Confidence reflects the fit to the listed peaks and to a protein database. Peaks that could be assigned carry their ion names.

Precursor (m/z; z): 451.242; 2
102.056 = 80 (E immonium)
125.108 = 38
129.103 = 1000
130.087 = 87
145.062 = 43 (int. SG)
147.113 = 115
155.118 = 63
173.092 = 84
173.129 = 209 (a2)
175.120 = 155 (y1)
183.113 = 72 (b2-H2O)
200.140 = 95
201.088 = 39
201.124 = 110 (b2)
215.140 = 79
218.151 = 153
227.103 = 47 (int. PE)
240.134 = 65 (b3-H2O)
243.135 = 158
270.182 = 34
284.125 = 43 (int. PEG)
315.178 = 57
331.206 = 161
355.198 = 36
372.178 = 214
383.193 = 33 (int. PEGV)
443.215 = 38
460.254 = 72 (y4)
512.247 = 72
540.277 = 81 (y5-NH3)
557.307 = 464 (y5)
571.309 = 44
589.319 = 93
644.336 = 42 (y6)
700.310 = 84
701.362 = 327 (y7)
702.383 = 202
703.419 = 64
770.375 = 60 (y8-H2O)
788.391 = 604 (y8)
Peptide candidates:
1) LSGSPEGVR 99%
PTMs: none | Formula: C37H64N12O14 | Calculated monoisotopic mass: 900.4665 Da | Bond coverage: 6 of 8 | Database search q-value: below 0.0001 | Precursor neutral mass: 900.469 Da | Residues the ladder does not order: E6-V8

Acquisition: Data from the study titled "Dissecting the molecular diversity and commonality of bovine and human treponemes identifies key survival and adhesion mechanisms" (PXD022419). Sample details: material: cell pellet. Protease used: trypsin. Measurements were performed with Q Exactive as the instrument.